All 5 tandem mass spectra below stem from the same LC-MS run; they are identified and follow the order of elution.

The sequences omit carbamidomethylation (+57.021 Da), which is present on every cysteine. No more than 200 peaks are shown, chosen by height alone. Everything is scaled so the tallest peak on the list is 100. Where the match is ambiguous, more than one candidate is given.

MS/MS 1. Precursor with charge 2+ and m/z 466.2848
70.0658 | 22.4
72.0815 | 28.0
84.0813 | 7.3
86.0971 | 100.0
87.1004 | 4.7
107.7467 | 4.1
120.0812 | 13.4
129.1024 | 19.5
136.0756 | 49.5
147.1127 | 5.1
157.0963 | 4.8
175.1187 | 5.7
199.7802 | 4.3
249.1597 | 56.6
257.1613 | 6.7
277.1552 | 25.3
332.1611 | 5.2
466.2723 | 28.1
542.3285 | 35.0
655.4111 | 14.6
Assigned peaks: 70.0658 imm P, 84.0813 imm K-NH3, 86.0971 imm L/I, 87.1004 imm L/I M+1, 129.1024 y1-H2O, 136.0756 imm Y, 147.1127 y1, 249.1597 a2, 257.1613 y2-H2O, 277.1552 b2, 542.3285 y5, 655.4111 y6
Best hit: LYLPGLQK
Conf.: high, 90%
Molecular formula: C45H74N10O11 | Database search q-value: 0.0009 | Order taken from the database: L1-Y2, P4-Q7

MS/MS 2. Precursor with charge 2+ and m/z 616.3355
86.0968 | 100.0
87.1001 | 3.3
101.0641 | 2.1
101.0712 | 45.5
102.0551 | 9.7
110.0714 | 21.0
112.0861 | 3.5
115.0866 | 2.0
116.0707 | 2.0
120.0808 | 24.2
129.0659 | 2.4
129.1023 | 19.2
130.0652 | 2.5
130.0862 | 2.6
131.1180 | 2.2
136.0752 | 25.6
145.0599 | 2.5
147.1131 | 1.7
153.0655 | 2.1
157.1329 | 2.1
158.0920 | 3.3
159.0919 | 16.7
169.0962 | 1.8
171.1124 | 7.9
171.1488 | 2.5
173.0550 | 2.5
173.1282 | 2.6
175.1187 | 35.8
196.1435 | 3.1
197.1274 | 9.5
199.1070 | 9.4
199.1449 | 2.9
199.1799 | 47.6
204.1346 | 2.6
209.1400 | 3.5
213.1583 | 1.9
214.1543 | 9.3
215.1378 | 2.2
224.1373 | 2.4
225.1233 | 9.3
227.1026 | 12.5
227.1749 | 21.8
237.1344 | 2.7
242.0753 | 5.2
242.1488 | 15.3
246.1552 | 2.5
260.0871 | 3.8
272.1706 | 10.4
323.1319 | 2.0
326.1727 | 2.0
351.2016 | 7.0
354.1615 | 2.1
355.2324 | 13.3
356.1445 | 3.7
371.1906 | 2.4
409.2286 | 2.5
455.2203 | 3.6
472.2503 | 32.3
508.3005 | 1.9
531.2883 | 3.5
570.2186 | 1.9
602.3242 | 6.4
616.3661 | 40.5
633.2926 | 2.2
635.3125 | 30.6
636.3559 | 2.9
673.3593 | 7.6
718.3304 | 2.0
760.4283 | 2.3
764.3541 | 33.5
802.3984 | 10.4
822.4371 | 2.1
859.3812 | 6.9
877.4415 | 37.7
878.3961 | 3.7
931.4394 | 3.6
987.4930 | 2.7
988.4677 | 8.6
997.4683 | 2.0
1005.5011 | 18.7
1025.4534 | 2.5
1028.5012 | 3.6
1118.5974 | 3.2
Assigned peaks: 86.0968 imm L/I, 87.1001 imm L/I M+1, 101.0712 imm Q, 102.0551 imm E, 112.0861 imm R-NH3, 136.0752 imm Y, 158.0920 y1-NH3, 169.0962 internal-PA, 175.1187 y1, 199.1799 a2, 214.1543 internal-LQ-CO, 227.1749 b2, 242.1488 internal-LQ, 355.2324 b3, 371.1906 internal-QLE, 455.2203 y4-NH3, 472.2503 y4, 635.3125 y5, 760.4283 b6, 764.3541 y6, 877.4415 y7, 987.4930 y8-H2O, 988.4677 y8-NH3, 1005.5011 y8, 1118.5974 y9
Best hit: LLQLEYPAER
Conf.: very high, 99%
Molecular formula: C56H90N14O17 | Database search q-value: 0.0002 | Order taken from the database: P7-E9
Further peaks fit a co-eluting peptide: RFDVDSTGFWQVHPR/3 at m/z 616.30, with 272.1706 y2, 409.2286 y3, 508.3005 y4, 636.3559 y5, 822.4371 y6, 878.3961 b8

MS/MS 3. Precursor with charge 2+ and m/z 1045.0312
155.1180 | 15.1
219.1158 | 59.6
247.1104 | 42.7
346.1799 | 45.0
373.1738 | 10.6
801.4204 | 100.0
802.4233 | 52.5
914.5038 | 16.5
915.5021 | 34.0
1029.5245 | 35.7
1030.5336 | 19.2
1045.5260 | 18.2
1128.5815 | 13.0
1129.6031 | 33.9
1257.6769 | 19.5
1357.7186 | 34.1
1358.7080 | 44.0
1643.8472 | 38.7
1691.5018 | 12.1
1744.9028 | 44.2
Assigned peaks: 219.1158 a2, 247.1104 b2, 346.1799 b3, 373.1738 internal-VTGD, 801.4204 y8, 802.4233 y8 M+1, 914.5038 y9, 1029.5245 y10, 1030.5336 y10 M+1, 1128.5815 y11, 1357.7186 y13
Best hit: M(+15.99)VVTGDITQVDLPQGSSGLR
Conf.: high, 90%
Molecular formula: C87H149N25O32S | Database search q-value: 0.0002 | Order taken from the database: M1-V2, T4-I7, T8-Q9, P13-R20

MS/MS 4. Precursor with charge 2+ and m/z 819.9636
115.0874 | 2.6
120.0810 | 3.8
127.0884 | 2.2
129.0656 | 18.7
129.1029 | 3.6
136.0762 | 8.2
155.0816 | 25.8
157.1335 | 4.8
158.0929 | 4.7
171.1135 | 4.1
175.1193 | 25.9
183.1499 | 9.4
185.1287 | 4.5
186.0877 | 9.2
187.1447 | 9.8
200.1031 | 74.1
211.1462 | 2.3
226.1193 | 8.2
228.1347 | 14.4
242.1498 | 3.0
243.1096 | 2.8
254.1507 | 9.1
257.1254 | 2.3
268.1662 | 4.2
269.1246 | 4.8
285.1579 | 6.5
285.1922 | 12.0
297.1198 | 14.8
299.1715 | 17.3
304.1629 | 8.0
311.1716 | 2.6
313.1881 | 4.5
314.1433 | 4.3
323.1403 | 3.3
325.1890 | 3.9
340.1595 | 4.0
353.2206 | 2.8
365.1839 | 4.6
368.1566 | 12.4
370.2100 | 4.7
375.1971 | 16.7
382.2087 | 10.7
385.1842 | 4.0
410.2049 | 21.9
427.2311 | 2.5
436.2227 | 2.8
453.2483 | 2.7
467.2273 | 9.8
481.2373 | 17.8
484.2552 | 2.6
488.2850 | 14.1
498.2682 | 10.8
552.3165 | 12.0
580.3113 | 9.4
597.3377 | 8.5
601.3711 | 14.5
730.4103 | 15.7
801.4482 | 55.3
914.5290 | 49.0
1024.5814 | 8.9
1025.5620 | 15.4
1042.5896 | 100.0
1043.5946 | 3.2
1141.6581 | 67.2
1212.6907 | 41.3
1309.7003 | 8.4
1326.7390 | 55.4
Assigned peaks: 129.0656 b2, 157.1335 internal-AL-CO, 158.0929 y1-NH3, 171.1135 internal-AV, 175.1193 y1, 185.1287 internal-AL, 186.0877 internal-NA, 200.1031 b3, 228.1347 internal-LN, 242.1498 internal-QI, 285.1579 internal-NAV, 285.1922 a4, 299.1715 internal-ALN, 304.1629 y2, 313.1881 b4, 370.2100 internal-AALN, 375.1971 y3, 410.2049 b5-NH3, 427.2311 b5, 481.2373 b6-NH3, 488.2850 y4, 498.2682 b6, 580.3113 b7-NH3, 597.3377 b7, 601.3711 y5, 730.4103 y6, 801.4482 y7, 914.5290 y8, 1024.5814 y9-H2O, 1025.5620 y9-NH3, 1042.5896 y9, 1043.5946 y9 M+1, 1141.6581 y10, 1212.6907 y11, 1309.7003 y12-NH3, 1326.7390 y12
Best hit: GAALNAVQIAEILAER
Conf.: very high, 99%
Molecular formula: C71H123N21O23 | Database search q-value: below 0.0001 | Order taken from the database: G1-A2

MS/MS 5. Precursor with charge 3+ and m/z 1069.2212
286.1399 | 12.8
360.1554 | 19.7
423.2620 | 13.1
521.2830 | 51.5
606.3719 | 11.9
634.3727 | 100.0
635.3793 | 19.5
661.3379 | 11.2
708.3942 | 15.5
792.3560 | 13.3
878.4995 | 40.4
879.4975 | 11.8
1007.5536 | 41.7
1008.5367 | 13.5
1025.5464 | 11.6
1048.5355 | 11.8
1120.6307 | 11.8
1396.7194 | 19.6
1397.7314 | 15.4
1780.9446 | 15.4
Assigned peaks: 286.1399 internal-STP, 360.1554 internal-PFD, 423.2620 y3, 521.2830 b6, 606.3719 a7, 634.3727 b7, 635.3793 b7 M+1, 708.3942 y6, 878.4995 b9, 879.4975 b9 M+1, 1007.5536 y9, 1120.6307 y10, 1396.7194 y12, 1397.7314 y12 M+1, 1780.9446 y16
Best hit: AAAHGLIPFSTPFDPTSVEFLEGLGVELYK
Conf.: high, 90%
Molecular formula: C151H225N33O44 | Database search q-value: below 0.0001 | Order taken from the database: A1-L6, P8-F9, S10-D14, P15-V18, E19-F20, E22-L24, G25-E27, L28-K30

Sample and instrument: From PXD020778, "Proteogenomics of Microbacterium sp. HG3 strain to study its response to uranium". Origin (species): Microbacterium sp. Sample details: strain: HG3. Digestion of the proteins employed trypsin. Instrument: Q Exactive HF.